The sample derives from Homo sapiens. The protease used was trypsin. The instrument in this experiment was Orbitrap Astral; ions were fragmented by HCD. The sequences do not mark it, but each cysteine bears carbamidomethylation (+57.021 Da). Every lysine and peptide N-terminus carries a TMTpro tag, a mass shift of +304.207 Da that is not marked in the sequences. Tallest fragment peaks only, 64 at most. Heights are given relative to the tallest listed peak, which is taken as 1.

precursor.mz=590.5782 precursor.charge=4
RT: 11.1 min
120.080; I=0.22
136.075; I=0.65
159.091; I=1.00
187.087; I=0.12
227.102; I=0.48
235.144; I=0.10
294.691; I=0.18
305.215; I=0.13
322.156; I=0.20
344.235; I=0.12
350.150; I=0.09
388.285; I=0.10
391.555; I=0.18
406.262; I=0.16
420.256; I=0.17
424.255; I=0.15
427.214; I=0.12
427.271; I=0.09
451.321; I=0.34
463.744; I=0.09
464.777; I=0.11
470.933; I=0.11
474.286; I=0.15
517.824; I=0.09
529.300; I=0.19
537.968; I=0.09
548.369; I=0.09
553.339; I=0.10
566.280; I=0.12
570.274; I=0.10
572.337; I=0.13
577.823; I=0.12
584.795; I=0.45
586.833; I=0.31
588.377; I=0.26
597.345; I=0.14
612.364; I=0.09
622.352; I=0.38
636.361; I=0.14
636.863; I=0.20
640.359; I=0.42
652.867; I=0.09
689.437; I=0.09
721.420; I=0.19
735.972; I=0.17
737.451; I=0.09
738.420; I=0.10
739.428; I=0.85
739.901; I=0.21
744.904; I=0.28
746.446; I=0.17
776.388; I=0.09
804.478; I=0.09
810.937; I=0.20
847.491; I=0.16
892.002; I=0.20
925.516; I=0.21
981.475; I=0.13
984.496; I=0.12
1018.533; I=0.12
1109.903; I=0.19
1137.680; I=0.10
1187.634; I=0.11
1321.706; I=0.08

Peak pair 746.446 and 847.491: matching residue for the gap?
They sit 101.045 apart, and that matches threonine (T) (residue mass 101.048).

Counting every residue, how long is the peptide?
It has 15 residues.

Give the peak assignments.
451.32 [y1 +K]; 588.38 [y2 +H]; 294.69 [y2^2]; 689.44 [y3 +T]; 746.45 [y4 +G]; 847.49 [y5 +T]; 424.26 [y5^2]; 586.83 [y8^2 +PEV]; 391.56 [y8^3]; 636.36 [y9^2 +V]; 810.94 [y11^2 +WY]; 406.26 [b1 +T]; 553.34 [b2 +F]; 640.36 [b3 +S]; 739.43 [b4 +V]; 925.52 [b5 +W]; 1187.63 [b7 +YV]; 464.78 [y6-18^2]; 529.30 [y7-18^2]; 577.82 [y8-18^2]; 622.35 [b3-18]; 721.42 [b4-18]; 612.36 [a3]; 227.10 [internal-PE]; 322.16 [internal-WY-28]; 350.15 [internal-WY]; 427.21 [internal-PEVT]; 120.08 [immonium F]; 136.08 [immonium Y]; 159.09 [immonium W]; 305.22 [whole tag]; 636.86 [y9^2 M+1]

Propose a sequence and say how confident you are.
1. TFSVWYVPEVTGTHK: 0.99